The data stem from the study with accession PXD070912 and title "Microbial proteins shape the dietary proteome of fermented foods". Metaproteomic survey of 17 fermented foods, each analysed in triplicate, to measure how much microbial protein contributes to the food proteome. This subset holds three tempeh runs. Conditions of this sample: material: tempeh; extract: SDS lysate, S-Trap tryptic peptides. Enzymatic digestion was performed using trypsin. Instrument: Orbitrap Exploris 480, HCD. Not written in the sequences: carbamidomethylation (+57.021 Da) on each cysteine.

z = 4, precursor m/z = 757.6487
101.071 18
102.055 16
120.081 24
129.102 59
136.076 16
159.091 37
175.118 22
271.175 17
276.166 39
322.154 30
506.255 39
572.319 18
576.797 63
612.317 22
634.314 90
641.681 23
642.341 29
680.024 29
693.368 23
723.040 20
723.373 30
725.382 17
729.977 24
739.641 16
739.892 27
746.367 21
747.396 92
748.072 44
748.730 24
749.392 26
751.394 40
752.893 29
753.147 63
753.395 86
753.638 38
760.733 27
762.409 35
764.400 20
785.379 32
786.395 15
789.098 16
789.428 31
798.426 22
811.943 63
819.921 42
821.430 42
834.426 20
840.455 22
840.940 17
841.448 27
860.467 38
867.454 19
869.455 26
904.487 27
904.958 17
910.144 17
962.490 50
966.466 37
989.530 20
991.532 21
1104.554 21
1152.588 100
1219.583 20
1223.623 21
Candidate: AGGLQDKDGGIRELLVGKDDELLETETR
Certainty: 90%
Theoretical neutral mass: 3026.5520 Da | Backbone bonds with an ion: 12 of 27 | Neutral mass: 3026.566 Da | Stretches of unproven order: A1-D8, G9-L15, K18-D19, T25-E26
Identified fragments:
* 101.071 = a2
* 102.055 = Imm-E
* 175.118 = y1
* 276.166 = y2
* 506.255 = y4
* 641.681 = b19^3
* 680.024 = b20^3
* 723.040 = b21^3
* 723.373 = b21^3+i
* 753.147 = precursor-H2O^4
* 753.395 = precursor-NH3^4
* 760.733 = b22^3
* 762.409 = b15^2
* 785.379 = b8
* 798.426 = b23^3
* 811.943 = b16^2
* 840.455 = b17^2
* 841.448 = b24^3